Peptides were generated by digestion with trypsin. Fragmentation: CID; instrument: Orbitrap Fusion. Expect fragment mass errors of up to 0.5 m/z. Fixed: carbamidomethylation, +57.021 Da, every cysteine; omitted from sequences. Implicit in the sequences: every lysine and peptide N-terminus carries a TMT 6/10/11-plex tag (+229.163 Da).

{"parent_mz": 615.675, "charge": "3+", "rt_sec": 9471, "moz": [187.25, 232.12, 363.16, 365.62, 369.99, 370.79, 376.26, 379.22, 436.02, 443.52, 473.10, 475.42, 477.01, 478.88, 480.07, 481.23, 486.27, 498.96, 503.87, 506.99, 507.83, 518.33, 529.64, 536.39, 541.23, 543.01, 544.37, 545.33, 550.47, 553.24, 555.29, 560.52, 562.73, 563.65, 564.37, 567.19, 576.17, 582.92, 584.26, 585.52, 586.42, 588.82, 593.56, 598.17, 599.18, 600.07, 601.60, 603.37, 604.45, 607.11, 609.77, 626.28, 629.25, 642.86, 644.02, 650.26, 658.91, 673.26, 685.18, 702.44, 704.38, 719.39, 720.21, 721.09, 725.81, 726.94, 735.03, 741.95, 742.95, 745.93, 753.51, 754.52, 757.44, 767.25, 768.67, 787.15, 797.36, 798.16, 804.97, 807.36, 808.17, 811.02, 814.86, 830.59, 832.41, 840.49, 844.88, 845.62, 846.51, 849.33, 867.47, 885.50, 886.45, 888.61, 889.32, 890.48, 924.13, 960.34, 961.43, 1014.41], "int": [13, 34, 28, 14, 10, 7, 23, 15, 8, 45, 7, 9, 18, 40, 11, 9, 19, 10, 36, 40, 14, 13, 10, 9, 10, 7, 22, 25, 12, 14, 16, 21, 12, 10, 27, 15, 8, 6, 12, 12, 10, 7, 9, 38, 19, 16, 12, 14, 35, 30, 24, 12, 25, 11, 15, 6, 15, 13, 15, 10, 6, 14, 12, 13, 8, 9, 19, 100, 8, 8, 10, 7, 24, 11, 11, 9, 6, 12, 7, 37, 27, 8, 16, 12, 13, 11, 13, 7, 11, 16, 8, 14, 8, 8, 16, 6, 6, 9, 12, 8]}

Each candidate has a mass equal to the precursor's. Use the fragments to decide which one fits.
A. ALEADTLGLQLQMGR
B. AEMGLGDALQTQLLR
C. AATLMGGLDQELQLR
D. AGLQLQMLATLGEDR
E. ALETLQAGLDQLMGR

Option E, ALETLQAGLDQLMGR. Matches among the b and y ions: 7 for A, 3 for B, 7 for C, 4 for D and 14 for E.

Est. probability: 99%
Peak labels: y_2 (232.12), y_3 (363.16), y_5 (604.45), y_6 (719.39), y_7 (832.41), y_8 (889.32), y_9 (960.34), y_11(2+) (601.60), b_5 (757.44), b_6 (885.50), b_6(2+) (443.52), b_7(2+) (478.88), b_8(2+) (506.99), b_12(2+) (741.95), b_13(2+) (807.36), b_6-H2O (867.47), parent-H2O(3+) (609.77), b_6 M+1 (886.45), y_8 M+1 (890.48)